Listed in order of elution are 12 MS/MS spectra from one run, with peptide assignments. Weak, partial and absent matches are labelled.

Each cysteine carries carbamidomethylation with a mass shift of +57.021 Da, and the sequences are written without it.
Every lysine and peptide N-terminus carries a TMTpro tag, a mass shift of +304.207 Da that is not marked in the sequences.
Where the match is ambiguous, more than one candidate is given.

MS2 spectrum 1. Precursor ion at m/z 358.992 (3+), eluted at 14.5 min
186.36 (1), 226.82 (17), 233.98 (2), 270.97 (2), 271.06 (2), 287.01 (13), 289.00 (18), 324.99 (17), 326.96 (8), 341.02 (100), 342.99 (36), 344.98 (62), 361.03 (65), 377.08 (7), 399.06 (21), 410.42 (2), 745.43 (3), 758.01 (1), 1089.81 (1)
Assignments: none made
Proposed peptides: unknown

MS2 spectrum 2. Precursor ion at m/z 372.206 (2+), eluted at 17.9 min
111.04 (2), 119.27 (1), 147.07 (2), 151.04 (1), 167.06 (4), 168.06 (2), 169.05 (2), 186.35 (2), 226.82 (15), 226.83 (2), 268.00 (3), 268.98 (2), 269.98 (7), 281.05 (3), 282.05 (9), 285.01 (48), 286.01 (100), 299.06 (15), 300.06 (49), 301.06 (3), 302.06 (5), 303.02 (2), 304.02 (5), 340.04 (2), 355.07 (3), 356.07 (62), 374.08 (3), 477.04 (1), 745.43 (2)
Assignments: none made
Proposed peptides: not identified

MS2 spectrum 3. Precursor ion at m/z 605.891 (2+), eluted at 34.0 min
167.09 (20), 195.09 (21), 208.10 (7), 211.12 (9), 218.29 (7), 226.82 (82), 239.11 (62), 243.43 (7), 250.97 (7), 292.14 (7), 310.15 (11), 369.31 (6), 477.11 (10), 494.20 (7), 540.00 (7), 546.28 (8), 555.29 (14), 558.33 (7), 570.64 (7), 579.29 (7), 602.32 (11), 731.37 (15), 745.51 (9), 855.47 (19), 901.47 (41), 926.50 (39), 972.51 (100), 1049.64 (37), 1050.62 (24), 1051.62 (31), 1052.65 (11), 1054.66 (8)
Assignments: none made
Proposed peptides: unknown

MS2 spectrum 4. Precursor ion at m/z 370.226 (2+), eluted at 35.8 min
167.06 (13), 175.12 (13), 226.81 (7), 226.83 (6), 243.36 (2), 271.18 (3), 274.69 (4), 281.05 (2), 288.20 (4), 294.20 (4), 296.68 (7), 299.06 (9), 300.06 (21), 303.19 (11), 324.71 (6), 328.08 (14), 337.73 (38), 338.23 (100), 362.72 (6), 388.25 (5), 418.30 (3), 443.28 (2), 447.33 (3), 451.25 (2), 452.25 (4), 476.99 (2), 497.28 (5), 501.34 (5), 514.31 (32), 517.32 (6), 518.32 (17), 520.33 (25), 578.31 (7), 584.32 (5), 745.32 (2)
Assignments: none made
Proposed peptides: no peptide assigned

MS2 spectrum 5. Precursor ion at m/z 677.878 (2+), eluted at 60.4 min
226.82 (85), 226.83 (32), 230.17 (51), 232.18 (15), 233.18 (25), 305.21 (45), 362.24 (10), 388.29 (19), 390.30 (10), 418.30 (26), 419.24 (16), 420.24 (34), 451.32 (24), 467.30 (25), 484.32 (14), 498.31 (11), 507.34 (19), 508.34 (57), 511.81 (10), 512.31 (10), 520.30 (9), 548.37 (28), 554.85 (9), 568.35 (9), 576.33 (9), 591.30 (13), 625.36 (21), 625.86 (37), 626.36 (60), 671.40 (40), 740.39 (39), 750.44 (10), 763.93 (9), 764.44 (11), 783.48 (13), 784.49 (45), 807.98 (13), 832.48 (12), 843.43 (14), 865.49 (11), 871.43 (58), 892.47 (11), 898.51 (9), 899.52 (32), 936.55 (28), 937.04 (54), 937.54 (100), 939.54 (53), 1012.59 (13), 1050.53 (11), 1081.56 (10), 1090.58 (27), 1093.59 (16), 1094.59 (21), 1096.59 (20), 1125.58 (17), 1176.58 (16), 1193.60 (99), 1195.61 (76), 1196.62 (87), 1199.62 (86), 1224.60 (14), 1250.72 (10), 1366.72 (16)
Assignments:
484.32 y4
892.47 y8
362.24 b1 +G
520.30 b3 +TG
740.39 b5 +YG
871.43 b6 +M
1081.56 b8 +PL
467.30 y4-17
843.43 a6
305.21 cleaved tag
Proposed peptides:
#1 GTGYGMPLVR, 85%
Share of listed intensity explained: 13%; Residues the ladder does not order: Y4-G5, P7-L8, V9-R10

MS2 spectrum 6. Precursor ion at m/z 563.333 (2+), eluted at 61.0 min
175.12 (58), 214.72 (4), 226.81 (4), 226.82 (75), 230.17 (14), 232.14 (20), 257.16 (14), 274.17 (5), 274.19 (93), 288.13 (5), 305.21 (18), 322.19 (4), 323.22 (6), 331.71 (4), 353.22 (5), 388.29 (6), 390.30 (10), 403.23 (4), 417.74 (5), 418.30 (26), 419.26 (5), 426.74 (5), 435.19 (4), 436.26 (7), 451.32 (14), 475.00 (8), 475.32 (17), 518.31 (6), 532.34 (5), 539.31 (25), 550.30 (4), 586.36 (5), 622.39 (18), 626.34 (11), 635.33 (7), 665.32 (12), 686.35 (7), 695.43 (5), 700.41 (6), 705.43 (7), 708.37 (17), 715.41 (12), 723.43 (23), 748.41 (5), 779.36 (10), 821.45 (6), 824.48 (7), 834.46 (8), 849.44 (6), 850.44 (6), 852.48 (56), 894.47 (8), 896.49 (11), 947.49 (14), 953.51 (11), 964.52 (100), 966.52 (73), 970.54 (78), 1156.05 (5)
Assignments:
175.12 y1 +R
274.19 y2 +V
403.23 y3 +E
708.37 y6 +GFT
418.30 b1 +L
475.32 b2 +G
622.39 b3 +F
723.43 b4 +T
852.48 b5 +E
257.16 y2-17
705.43 b4-18
834.46 b5-18
390.30 a1
824.48 a5
305.21 cleaved tag
Proposed peptides:
#1 LGFTEVR, 90%
Share of listed intensity explained: 37%; Residues the ladder does not order: none

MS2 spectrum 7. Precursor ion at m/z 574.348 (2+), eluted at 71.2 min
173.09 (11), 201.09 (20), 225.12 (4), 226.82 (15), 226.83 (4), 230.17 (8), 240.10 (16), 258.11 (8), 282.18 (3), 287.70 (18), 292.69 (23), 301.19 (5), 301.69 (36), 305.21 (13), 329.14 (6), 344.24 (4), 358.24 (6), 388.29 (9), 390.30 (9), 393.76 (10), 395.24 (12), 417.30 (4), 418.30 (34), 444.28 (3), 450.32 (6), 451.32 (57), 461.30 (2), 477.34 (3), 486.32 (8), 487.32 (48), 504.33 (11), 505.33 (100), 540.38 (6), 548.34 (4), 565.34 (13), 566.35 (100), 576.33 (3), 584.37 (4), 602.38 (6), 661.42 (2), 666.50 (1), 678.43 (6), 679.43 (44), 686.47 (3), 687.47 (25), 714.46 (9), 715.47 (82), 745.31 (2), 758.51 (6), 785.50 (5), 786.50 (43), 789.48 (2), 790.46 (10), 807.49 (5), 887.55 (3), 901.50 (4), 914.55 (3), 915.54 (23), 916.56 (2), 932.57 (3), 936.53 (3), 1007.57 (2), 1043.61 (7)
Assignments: none made
Proposed peptides: no reliable match
Several fragments fit a peptide of similar m/z: LSPIAEQLDK, 3+, precursor 574.68. Ions: y1 451.32, b2 505.33, y2 566.35, b3 602.38, y3 679.43, b4 715.47, b5 786.50, y4 807.49, b6 915.54, y5 936.53, y6 1007.57, b7 1043.61

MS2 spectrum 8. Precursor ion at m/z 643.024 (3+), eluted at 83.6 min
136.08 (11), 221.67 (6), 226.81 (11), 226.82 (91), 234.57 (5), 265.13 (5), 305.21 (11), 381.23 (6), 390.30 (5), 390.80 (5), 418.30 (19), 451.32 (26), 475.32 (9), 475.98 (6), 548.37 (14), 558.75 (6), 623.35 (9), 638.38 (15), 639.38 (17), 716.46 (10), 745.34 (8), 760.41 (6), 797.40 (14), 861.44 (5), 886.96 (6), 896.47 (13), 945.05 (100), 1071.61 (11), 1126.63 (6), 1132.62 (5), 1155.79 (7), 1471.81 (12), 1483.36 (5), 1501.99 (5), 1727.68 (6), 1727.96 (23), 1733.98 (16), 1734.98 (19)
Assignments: none made
Proposed peptides: none found

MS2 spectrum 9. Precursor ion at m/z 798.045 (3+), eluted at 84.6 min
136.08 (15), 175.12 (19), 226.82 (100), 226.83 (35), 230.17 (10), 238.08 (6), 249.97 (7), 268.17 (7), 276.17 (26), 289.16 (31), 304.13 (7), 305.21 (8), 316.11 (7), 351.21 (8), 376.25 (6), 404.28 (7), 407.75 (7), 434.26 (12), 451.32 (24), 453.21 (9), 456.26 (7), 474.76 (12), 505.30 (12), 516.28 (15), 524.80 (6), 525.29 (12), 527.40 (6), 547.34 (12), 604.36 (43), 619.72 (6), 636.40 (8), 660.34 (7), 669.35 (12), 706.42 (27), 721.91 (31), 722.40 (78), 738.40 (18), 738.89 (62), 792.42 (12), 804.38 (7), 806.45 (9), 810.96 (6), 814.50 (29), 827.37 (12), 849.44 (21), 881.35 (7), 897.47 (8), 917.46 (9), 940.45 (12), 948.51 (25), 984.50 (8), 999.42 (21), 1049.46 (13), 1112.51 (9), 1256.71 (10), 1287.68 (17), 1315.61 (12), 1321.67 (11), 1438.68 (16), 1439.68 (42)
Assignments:
175.12 y1 +R
276.17 y2 +T
827.37 y6
940.45 y7 +L
669.35 b3 +NSY
897.47 b5 +LD
984.50 b6 +S
1315.61 b9 +MAE
136.08 imm. Y
305.21 cleaved tag
Proposed peptides:
#1 NSYLDSMAEHLWSYDTR, 85%
Share of listed intensity explained: 13%; Residues the ladder does not order: N1-Y3, L4-D5, M7-E9, W12-D15

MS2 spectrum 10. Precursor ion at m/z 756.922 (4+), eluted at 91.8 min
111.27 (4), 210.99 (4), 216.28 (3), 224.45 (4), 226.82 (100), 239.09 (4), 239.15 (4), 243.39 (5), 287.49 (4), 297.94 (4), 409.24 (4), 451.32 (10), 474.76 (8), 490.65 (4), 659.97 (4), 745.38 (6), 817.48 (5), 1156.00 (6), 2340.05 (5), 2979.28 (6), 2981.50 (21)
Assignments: none made
Proposed peptides: unidentified

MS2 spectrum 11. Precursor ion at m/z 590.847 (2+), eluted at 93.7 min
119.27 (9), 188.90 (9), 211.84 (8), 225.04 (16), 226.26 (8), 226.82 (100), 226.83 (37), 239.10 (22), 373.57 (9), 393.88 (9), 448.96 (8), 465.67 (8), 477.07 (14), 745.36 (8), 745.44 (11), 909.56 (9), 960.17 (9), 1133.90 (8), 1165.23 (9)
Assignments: none made
Proposed peptides: unidentified

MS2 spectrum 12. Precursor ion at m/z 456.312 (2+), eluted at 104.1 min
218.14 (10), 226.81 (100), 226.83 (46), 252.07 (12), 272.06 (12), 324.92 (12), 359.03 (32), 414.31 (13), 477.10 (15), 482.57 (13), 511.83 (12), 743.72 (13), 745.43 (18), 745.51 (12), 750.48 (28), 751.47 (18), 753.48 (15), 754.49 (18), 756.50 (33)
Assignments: none made
Proposed peptides: no reliable match

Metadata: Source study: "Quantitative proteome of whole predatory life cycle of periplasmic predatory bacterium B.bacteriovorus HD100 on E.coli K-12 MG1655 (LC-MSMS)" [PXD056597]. This one is from Bdellovibrio bacteriovorus HD100. Conditions of this sample: strain: HD100 and K-12 MG1655; material: cell pellet; genotype: wild type; medium: Ca/HEPES buffer. The digest was prepared with trypsin. Analysis was carried out on Orbitrap Fusion Lumos.